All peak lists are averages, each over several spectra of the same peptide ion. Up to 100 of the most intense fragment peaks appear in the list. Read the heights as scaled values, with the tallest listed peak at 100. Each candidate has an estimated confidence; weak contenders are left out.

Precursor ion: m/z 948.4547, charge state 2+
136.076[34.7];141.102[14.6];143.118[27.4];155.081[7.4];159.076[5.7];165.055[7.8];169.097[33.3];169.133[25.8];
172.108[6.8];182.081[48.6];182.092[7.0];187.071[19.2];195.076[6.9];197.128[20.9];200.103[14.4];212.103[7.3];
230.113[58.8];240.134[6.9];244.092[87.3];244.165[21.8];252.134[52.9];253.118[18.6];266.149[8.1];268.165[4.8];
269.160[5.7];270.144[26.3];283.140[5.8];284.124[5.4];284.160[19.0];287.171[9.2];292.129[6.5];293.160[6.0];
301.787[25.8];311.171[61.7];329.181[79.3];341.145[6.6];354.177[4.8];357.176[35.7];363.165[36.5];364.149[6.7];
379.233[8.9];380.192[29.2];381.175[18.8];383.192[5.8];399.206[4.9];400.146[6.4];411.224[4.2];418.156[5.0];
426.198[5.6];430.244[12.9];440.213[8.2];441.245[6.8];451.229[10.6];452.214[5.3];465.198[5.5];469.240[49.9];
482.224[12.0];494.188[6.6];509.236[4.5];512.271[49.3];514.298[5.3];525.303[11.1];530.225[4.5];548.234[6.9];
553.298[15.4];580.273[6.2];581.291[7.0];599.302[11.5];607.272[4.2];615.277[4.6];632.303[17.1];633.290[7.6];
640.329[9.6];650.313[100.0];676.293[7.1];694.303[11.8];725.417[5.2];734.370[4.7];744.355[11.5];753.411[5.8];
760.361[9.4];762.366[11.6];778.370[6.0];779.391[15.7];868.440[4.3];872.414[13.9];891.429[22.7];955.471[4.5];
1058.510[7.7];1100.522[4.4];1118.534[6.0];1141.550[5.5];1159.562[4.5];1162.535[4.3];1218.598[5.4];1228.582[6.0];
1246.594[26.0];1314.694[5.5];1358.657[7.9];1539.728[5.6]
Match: ADGIPVSLDSYQPATQAY
Conf.: 99%
Alternatives: none in contention
Elemental formula: C84H126N20O30
Stretches of unproven order: A1-D2, P5-V6, P13-A14
What each peak is:
- y(6), 650.313
- b(3), 244.092
- a(4), 329.181
- internal-PAT-H2O, 252.134
- internal-PATQA, 469.240
- internal-PVSLD, 512.271
- y(1), 182.081
- y(3)-H2O, 363.165
- b(4), 357.176
- imm Y, 136.076
- internal-PAT, 270.144
- b(12), 1246.594
- b(2), 187.071
- internal-PVS, 284.160
- y(3), 381.175
- y(2), 253.118
- y(6)-H2O, 632.303
- b(6), 553.298
- y(4), 482.224
- internal-PVSLDS, 599.302
- a(6), 525.303
- b(7), 640.329
- y(7)-H2O, 760.361
- internal-PVS-H2O, 266.149
- y(6)-NH3, 633.290
- y(3)-NH3, 364.149
- internal-DSYQ, 494.188
- b(11), 1118.534
- b(12)-H2O, 1228.582
- y(7), 778.370
- b(8), 753.411
- internal-DGIP, 383.192
- a(2), 159.076
- y(14), 1539.728
- y(4)-NH3, 465.198
- a(12), 1218.598
- a(8), 725.417
- internal-GIP, 268.165
- b(10), 955.471
- b(11)-H2O, 1100.522
- b(9), 868.440

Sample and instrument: Derived from Escherichia coli. Precursor fragmentation: HCD.